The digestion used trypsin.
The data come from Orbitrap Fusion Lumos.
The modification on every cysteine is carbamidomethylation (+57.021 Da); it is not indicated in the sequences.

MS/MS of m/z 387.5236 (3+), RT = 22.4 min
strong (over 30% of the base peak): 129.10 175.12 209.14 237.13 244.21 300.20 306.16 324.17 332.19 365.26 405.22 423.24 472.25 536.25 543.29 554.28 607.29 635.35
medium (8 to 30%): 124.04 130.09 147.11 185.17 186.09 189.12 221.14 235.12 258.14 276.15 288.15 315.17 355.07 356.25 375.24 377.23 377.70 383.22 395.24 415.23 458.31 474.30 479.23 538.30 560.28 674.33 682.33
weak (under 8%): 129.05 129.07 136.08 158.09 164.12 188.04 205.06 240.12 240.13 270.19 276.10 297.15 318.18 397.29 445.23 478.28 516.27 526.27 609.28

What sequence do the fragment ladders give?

In neutral form, the 3+ precursor at m/z 387.5236 has a mass of 1159.549 Da.

Reading the y ions from the C-terminus, with water plus a proton (19.018) as the start:
y1 147.11: +128.09 = K
y3 332.19: +185.08 = a gap, perhaps A + N, or G + Q
y4 479.23: +147.04 = M(+15.99)
y5 536.25: +57.02 = G
y6 607.29: +71.04 = A
Taking the last y ion from MH+ leaves 553.27 = unidentified residues

Start at 1.007 (a proton) and follow the b series from the N-terminus:
b2 237.13: +236.12 = a gap, perhaps H + V
b3 324.17: +87.04 = S
b4 423.24: +99.07 = V
b5 554.28: +131.04 = M
b? 682.33: +128.05 = a gap, perhaps Q, or A + G

Result: [236.12 Da]SVMAGM[Oxidation][185.08 Da]K, incomplete where a mass is shown.

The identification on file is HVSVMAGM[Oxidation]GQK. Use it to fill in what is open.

HV accounts for the 236.12 gap (calc. 236.127).
GQ accounts for the 185.08 gap (calc. 185.080).
Whole peptide: calculated 1159.548 Da, measured 1159.549.

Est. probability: 99%
Peak labels:
m/z 129.07: internal AG
m/z 129.10: y1-H2O
m/z 130.09: y1-NH3
m/z 147.11: y1
m/z 158.09: internal GQ-CO
m/z 186.09: internal GQ
m/z 205.06: internal GM[Oxidation]
m/z 209.14: a2
m/z 237.13: b2
m/z 240.12: y4(2+)
m/z 258.14: y2-NH3
m/z 276.10: internal AGM[Oxidation]
m/z 306.16: b3-H2O
m/z 315.17: y3-NH3
m/z 324.17: b3
m/z 332.19: y3
m/z 395.24: a4
m/z 405.22: b4-H2O
m/z 415.23: y4-CH4SO
m/z 423.24: b4
m/z 472.25: y5-CH4SO
m/z 479.23: y4
m/z 536.25: y5
m/z 543.29: y6-CH4SO
m/z 554.28: b5
m/z 607.29: y6
m/z 674.33: y7-CH4SO
m/z 682.33: b7